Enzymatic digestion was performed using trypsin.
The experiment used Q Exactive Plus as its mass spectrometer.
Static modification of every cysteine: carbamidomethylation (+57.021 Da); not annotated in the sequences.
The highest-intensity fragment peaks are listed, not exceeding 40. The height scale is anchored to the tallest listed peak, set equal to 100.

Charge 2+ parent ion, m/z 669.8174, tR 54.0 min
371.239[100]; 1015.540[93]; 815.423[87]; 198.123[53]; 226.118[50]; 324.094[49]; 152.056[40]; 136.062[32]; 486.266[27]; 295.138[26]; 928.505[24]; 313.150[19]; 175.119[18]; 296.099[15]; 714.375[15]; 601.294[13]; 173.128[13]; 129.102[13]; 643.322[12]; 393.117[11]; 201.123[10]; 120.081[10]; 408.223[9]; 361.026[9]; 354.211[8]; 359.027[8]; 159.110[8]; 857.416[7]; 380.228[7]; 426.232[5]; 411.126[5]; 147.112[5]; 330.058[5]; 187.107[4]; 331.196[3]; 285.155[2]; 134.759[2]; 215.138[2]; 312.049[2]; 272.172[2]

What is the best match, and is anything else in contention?
S(ph)GVSITIDDPVR
Reliability: 0.99
Lower-ranked matches: none

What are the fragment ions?
173.128 = SI-CO internal | 175.119 = y1 | 187.107 = VS internal | 201.123 = SI internal | 215.138 = IT internal | 226.118 = b3-H3PO4 | 296.099 = a3 | 313.150 = b4-H3PO4 | 324.094 = b3 | 354.211 = y3-NH3 | 371.239 = y3 | 393.117 = b4-H2O | 411.126 = b4 | 426.232 = b5-H3PO4 | 486.266 = y4 | 601.294 = y5 | 714.375 = y6 | 815.423 = y7 | 928.505 = y8 | 1015.540 = y9

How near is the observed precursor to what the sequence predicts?
Theoretical m/z = 669.8187, thus error = -1.9 ppm.

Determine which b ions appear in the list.
b3 and b4.